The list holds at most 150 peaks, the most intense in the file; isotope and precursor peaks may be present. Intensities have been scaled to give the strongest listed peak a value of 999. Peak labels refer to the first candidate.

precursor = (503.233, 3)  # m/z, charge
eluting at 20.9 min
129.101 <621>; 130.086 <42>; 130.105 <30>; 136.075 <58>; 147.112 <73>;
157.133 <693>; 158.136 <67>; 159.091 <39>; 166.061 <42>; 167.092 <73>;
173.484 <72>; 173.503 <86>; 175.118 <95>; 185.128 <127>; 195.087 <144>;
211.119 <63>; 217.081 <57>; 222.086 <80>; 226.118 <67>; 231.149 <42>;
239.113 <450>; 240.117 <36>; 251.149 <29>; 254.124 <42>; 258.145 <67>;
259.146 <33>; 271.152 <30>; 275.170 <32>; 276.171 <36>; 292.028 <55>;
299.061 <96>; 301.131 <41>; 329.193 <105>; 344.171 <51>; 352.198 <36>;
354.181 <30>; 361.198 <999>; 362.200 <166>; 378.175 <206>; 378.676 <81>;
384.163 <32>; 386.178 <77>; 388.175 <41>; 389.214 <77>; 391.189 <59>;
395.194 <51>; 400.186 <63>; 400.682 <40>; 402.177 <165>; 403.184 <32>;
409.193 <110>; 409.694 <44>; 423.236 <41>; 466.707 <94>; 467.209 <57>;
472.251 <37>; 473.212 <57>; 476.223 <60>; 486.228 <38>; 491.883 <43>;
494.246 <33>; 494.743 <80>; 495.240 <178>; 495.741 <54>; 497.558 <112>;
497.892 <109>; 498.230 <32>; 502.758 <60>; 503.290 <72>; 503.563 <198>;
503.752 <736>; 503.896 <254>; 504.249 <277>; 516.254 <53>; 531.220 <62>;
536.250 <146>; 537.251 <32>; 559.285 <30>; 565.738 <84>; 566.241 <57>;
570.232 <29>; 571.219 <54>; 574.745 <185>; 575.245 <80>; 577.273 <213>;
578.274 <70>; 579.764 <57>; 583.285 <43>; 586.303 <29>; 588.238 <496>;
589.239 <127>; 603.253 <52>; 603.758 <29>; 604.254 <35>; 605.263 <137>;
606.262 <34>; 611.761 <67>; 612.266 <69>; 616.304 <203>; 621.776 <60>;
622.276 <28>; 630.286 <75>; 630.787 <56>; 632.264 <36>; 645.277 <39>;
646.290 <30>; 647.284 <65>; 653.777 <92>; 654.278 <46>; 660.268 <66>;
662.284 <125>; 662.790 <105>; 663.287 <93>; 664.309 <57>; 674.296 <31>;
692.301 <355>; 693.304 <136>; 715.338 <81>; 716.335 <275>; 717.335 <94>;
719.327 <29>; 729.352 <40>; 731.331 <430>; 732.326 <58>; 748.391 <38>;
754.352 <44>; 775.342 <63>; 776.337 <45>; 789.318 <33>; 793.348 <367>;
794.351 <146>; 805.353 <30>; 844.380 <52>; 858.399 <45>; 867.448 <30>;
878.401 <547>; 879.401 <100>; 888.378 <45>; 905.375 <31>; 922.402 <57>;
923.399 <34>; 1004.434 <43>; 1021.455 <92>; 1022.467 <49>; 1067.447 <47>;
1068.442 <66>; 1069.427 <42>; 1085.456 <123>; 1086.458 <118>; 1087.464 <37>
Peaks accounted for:
147.112 → y1
275.170 → y2
389.214 → y3
536.250 → y4
664.309 → y5
793.348 → y6
922.402 → y7
1085.456 → y8
611.761 → y9^2+
662.284 → y10^2+
185.128 → b2
423.236 → b4
586.303 → b5
715.338 → b6
844.380 → b7
129.101 → y1-H2O
130.086 → y1-NH3
258.145 → y2-NH3
472.251 → y4-CH4SO
647.284 → y5-NH3
729.352 → y6-CH4SO
775.342 → y6-H2O
388.175 → y6-H2O^2+
858.399 → y7-CH4SO
905.375 → y7-NH3
1021.455 → y8-CH4SO
1067.447 → y8-H2O
1068.442 → y8-NH3
579.764 → y9-CH4SO^2+
603.253 → y9-NH3^2+
630.286 → y10-CH4SO^2+
653.777 → y10-NH3^2+
157.133 → a2
497.558 → p-NH3^3+
352.198 → internal ITH
384.163 → internal THY-H2O
402.177 → internal THY
531.220 → internal THYE
136.075 → imm. Y
130.105 → y1-H2O M+1
158.136 → a2 M+1
403.184 → internal THY M+1
497.892 → p-NH3^3+ M+1
498.230 → p-NH3^3+ M+2
537.251 → y4 M+1
603.758 → y9-NH3^2+ M+1
604.254 → y9-NH3^2+ M+2
612.266 → y9^2+ M+1
630.787 → y10-CH4SO^2+ M+1
654.278 → y10-NH3^2+ M+1
662.790 → y10^2+ M+1
663.287 → y10^2+ M+2
794.351 → y6 M+1
923.399 → y7 M+1
1022.467 → y8-CH4SO M+1
1086.458 → y8 M+1
1087.464 → y8 M+2
Possible peptides:
1. AITHYEEQM[+15.9949]NQK (99%)
Molecular formula: C63H98N18O23S
Calculated monoisotopic mass: 1506.6773 Da
Intensity explained: 33%
Cleavages seen: 10 of 11
Source protein: Guanylate-binding protein 2 (Gbp2, Q9Z0E6)
Protein positions: 329-340
Protein's organism: Mus musculus
Precursor neutral mass: 1506.677 Da
Order not shown by the fragments: A1-I2

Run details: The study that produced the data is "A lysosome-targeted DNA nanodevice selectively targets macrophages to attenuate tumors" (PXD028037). The sample under study is from Mus musculus. enzyme=trypsin. The mass spectrometer used was Orbitrap Fusion Lumos, with HCD as the fragmentation method.